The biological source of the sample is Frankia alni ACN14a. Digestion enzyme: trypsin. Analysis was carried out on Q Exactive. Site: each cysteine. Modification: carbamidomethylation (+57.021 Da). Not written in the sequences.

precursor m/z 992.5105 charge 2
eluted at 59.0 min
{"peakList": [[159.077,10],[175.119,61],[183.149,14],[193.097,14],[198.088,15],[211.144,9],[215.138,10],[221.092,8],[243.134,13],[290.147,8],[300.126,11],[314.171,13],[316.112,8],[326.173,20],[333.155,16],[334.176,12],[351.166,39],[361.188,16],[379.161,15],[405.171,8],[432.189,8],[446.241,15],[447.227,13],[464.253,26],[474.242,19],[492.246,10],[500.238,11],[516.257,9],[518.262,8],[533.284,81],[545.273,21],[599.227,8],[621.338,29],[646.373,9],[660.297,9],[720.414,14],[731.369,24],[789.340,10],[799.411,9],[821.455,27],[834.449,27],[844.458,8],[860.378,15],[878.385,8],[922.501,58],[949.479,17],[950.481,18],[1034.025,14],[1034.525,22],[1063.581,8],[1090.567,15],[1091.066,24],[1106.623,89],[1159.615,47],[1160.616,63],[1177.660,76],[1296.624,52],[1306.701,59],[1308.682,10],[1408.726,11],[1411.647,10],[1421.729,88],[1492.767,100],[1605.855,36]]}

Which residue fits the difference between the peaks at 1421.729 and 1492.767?
Observed difference: 71.038. Matching residue: alanine (A). Residue mass: 71.037.

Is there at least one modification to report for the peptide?
Modifications to report: none.

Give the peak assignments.
175.119 y1 +R; 290.147 y2 +D; 361.188 y3 +A; 621.338 y5 +FL; 821.455 y7 +TV; 922.501 y8 +T; 1106.623 y10 +IA; 1177.660 y11 +A; 1306.701 y12 +E; 1421.729 y13 +D; 1492.767 y14 +A; 1605.855 y15 +L; 159.077 b2 +GT; 379.161 b4 +GY; 492.246 b5 +L; 878.385 b9; 198.088 b3-H2O; 545.273 b6-H2O; 660.297 b7-H2O; 789.340 b8-H2O; 860.378 b9-H2O; 351.166 a4; 464.253 a5; 193.097 int. GY-CO; 221.092 int. GY; 314.171 int. EAI; 316.112 int. ADE; 334.176 int. GYL; 447.227 int. FLAD

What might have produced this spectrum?
GTGYLADEAIATTVFLADR
Confidence: very likely
Likely co-fragmented peptide: NGQEFDTTWGTGQAATFPLDSTIPGFGR, 3+, precursor 991.13. Ions: 533.284 y5; 834.449 y8; 949.479 y9; 1159.615 y11